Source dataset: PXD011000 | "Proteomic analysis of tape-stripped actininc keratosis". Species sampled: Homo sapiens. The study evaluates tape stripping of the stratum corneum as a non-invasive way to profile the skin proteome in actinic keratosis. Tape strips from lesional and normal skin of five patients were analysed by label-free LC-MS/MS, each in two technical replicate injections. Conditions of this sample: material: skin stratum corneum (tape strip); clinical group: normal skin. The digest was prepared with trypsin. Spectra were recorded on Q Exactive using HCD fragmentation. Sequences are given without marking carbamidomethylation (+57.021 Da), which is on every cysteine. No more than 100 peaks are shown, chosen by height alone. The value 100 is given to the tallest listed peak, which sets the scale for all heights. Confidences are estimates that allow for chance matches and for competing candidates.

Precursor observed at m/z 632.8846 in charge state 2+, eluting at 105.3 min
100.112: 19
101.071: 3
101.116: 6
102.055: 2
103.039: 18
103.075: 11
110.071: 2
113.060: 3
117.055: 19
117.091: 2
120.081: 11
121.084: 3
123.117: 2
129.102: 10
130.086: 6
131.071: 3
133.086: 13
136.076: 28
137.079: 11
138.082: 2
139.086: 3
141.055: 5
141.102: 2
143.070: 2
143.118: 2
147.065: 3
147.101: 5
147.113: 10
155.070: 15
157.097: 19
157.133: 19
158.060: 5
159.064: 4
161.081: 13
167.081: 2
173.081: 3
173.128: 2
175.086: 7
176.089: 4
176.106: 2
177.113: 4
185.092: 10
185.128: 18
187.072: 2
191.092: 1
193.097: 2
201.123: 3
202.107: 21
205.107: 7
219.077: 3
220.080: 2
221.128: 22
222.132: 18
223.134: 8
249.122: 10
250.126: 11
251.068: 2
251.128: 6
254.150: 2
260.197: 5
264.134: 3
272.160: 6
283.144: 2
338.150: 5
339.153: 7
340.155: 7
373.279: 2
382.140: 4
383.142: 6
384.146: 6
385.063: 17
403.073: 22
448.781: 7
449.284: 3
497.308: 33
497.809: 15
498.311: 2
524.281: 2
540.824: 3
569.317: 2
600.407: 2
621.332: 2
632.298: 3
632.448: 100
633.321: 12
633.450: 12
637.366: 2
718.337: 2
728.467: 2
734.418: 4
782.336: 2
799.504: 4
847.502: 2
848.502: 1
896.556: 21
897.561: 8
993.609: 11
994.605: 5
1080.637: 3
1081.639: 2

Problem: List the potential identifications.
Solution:
1) ALSPPAQNLLLK - 0.99

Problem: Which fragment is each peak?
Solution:
y1 147.113
y2 260.197
y3 373.279
y5 600.407
y6 728.467
y7 799.504
y8 896.556
y8++ 448.781
y9 993.609
y9++ 497.308
y10 1080.637
y10++ 540.824
b2 185.128
b3 272.160
y1-H2O 129.102
y1-NH3 130.086
b3-H2O 254.150
a2 157.133
int(PAQNL) 524.281
int(PPAQNL) 621.332
int(PAQNLL) 637.366
imm. Q 101.071
y8++ M+1 449.284
y9++ M+1 497.809
y9++ M+2 498.311
y8 M+1 897.561
y9 M+1 994.605
y10 M+1 1081.639